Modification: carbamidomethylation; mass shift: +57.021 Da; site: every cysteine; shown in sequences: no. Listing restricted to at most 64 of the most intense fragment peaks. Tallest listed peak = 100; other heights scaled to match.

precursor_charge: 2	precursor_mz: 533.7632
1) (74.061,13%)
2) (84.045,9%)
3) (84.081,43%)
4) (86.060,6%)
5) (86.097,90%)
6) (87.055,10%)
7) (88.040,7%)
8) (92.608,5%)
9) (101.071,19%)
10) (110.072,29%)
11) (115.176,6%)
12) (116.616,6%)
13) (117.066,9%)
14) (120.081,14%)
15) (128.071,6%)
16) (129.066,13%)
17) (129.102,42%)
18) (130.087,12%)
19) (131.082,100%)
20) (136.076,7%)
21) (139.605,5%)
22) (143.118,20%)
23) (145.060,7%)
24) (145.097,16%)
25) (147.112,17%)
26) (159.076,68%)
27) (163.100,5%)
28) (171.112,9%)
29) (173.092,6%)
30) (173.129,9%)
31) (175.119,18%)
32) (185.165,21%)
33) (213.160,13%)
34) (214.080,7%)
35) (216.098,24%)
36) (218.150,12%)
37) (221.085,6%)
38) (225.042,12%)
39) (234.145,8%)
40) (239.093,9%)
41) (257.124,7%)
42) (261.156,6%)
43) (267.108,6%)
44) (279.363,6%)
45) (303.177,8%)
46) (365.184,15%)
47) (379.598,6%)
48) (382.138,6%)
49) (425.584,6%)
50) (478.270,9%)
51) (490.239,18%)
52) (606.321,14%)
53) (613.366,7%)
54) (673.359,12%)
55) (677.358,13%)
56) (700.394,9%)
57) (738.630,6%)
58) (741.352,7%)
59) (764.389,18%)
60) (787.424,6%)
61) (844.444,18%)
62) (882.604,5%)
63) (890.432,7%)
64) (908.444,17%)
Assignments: 147.112: y1 +K; 218.150: y2 +A; 365.184: y3 +M[Oxidation]; 478.270: y4 +L; 606.321: y5 +Q; 677.358: y6 +A; 764.389: y7 +S; 908.444: y9 +GS; 490.239: y10 2+ +A; 159.076: b2 +SA; 216.098: b3 +G; 129.102: y1-H2O; 130.087: y1-NH3; 613.366: y6-CH4SO; 700.394: y7-CH4SO; 787.424: y8-CH4SO; 844.444: y9-CH4SO; 890.432: y9-H2O; 131.082: a2; 117.066: int. GS-CO; 129.066: int. AG; 145.060: int. GS; 84.045: Imm-Q-NH3; 84.081: Imm-K-NH3; 86.097: Imm-L/I; 101.071: Imm-Q
Assignment: SAGSSAQLM[Oxidation]AK
Confidence: 99%
Monoisotopic mass: 1065.5125 Da
Precursor error: -0.6 ppm
Matched intensity: 63%
Organism: Pseudoramibacter alactolyticus
Order taken from the database: none

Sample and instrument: Organisms in this study: Anaerostipes caccae and Pseudoramibacter alactolyticus. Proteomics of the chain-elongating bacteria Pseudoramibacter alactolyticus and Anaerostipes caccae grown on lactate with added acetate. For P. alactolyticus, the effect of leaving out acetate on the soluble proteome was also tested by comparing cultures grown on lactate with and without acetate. The sample: material: cells; time: mid-exponential phase. The digestion used trypsin. Note that the data were acquired on Q Exactive with HCD fragmentation.